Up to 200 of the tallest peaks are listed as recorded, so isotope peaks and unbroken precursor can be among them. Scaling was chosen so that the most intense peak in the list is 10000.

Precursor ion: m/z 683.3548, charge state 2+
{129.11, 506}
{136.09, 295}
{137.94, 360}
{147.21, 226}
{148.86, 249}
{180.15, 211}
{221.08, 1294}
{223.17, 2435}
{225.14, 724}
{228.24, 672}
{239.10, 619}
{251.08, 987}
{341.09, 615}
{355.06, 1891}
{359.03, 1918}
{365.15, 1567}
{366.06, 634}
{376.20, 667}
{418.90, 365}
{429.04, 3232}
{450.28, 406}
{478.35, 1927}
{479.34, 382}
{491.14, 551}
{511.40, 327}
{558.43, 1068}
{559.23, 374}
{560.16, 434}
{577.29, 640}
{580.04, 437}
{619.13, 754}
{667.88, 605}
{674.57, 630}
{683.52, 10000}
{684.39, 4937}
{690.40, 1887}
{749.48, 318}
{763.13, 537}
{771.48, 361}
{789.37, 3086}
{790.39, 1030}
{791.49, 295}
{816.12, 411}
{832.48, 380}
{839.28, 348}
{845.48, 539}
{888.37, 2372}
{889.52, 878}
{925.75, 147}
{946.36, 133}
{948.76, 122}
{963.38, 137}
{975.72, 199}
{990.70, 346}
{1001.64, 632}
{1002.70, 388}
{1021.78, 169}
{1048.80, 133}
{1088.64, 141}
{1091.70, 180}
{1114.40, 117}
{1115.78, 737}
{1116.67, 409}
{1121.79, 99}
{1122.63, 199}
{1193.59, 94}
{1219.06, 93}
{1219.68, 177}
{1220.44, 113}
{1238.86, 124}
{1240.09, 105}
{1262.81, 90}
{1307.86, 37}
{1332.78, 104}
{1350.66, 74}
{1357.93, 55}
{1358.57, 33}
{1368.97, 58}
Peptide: SYNLVVAKDGGDK
Probability: 0.99
Mods: none
Calculated mass: 1364.6936 Da
Share of listed intensity explained: 42%
Cleavages seen: 9 of 12
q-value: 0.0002
Protein match: Band 4.1-like protein 2 (Epb41l2, O70318)
Location: 86-98
Assigned peaks: y1-H2O+ = 129.11 | Y immonium = 136.09 | y1+ = 147.21 | a2+ = 223.17 | b2+ = 251.08 | b3+ = 365.15 | y4+ = 376.20 | a4+ = 450.28 | b4+ = 478.35 | b4+ M+1 = 479.34 | y5+ = 491.14 | y11++ = 558.43 | b5-NH3+ = 560.16 | b5+ = 577.29 | y6+ = 619.13 | precursor-H2O++ = 674.57 | y7+ = 690.40 | y8-H2O+ = 771.48 | y8+ = 789.37 | y8+ M+1 = 790.39 | y9+ = 888.37 | y9+ M+1 = 889.52 | b9+ = 990.70 | y10+ = 1001.64 | y10+ M+1 = 1002.70 | y11+ = 1115.78 | y11+ M+1 = 1116.67 | b12+ = 1219.68

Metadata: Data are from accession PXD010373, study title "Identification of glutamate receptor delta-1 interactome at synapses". Sample species: Mus musculus. Recorded for this sample: strain: Swiss; material: brain synaptic membrane fraction; time: postnatal day 15; extract: immunoprecipitation, on-bead tryptic digest. Proteins were subjected to digestion with trypsin. The measurements used Orbitrap Fusion Lumos as the mass spectrometer and HCD for fragmentation. Expect fragment mass errors of up to 0.5 m/z.